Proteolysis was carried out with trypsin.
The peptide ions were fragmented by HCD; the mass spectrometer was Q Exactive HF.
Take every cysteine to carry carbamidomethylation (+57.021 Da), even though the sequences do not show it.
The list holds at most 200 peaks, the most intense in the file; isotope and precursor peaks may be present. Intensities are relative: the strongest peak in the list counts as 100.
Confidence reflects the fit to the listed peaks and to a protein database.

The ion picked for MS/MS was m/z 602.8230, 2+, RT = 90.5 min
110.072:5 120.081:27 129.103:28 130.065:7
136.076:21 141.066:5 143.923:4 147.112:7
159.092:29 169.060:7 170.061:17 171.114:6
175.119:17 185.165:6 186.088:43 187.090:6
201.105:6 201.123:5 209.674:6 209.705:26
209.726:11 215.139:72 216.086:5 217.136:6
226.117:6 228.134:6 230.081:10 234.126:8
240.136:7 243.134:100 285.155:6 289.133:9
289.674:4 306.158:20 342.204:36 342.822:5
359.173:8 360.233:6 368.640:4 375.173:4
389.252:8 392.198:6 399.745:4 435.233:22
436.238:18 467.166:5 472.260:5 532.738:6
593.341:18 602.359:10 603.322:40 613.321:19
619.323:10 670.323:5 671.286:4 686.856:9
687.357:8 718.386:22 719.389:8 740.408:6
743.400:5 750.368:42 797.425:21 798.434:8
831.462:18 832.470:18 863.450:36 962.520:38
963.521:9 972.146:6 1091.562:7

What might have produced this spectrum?
IEVIMNLMNK
Probability: 0.99

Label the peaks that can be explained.
* 129.10 = y1-H2O
* 147.11 = y1
* 215.14 = a2
* 243.13 = b2
* 342.20 = b3
* 359.17 = int(IMN)
* 375.17 = y3-NH3
* 392.20 = y3
* 472.26 = int(IMNL)
* 619.32 = y5
* 750.37 = y6
* 863.45 = y7
* 962.52 = y8
* 963.52 = y8 M+1
* 1091.56 = y9